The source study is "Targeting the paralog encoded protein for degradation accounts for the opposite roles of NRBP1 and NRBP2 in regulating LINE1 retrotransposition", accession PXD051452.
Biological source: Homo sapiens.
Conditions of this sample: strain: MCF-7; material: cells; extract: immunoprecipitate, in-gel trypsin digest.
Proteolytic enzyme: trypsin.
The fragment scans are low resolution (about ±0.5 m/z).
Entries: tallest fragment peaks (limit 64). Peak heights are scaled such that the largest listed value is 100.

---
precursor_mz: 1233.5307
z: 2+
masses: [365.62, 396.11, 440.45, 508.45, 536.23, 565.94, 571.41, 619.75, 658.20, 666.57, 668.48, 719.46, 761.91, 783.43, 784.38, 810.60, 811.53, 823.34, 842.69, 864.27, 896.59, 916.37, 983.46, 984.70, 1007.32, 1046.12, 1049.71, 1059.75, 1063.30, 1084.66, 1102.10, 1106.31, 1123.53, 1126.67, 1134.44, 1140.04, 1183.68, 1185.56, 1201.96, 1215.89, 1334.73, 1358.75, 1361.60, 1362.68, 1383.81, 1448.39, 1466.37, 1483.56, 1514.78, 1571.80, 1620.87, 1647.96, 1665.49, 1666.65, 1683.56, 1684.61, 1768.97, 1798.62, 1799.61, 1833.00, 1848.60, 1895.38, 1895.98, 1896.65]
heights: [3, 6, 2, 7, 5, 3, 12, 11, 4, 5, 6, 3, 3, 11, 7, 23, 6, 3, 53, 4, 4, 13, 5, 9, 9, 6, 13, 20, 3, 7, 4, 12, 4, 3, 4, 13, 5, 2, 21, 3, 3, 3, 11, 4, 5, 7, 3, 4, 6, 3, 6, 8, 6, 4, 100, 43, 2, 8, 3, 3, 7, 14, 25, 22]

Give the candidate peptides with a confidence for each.
1. AQIEEPDPPEM[+15.9949]ETSLDSSEM[+15.9949]AK [99%]

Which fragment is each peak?
| m/z | ion |
|---|---|
| 983.46 | y(9) |
| 1683.56 | y(15) |
| 842.69 | y(15)++ |
| 571.41 | b(5) |
| 1106.31 | b(10) |
| 1483.56 | b(13) |
| 1466.37 | b(13)-NH3 |
| 783.43 | b(7) or y(7) |
| 1684.61 | y(15) 13C |

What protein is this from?
Remodeling and spacing factor 1 (RSF1, Q96T23), residues 527 to 548.

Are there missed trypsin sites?
No missed sites.

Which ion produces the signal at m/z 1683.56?
The ion at m/z 1683.56 is y(15), corresponding to the last 15 residues (PPEMETSLDSSEMAK), charge 1+.

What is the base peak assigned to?
The annotation at m/z 1683.56 is y(15), which stands for the last 15 residues (PPEMETSLDSSEMAK), charge 1+.